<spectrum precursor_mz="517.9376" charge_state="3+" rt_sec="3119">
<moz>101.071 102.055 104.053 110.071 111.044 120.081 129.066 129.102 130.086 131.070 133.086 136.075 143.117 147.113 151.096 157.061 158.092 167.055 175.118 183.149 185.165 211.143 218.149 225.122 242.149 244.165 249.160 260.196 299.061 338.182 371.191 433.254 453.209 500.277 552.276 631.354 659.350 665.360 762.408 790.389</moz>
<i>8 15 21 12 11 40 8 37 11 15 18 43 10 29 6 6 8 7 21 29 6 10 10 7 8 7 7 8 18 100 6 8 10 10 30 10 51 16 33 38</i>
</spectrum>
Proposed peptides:
- YIRPEMPIVDYR | 99%
Calculated monoisotopic mass: 1550.7915 Da
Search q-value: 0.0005
Precursor neutral mass: 1550.791 Da
Residues the ladder does not order: Y1-R3, P4-E5
Fragment annotation: 102.055 = E immonium | 104.053 = M immonium | 136.075 = Y immonium | 158.092 = y1-17 | 175.118 = y1 | 183.149 = internal PI-28 | 211.143 = internal PI | 249.160 = a2 | 338.182 = y2 | 433.254 = b3 | 453.209 = y3 | 552.276 = y4 | 631.354 = a5 | 659.350 = b5 | 665.360 = y5 | 762.408 = y6 | 790.389 = b6

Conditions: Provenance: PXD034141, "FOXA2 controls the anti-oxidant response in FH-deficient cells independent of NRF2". The sample analysed here came from Mus musculus. Sample details: strain: Fh1fl/fl cell line; material: cells; genotype: wild type (Fh1 floxed); time: 48 hours culture; extract: RIME immunoprecipitation, on-bead tryptic digest. Protein digestion was performed with trypsin. The measurements used Q Exactive HF as the mass spectrometer and HCD for fragmentation.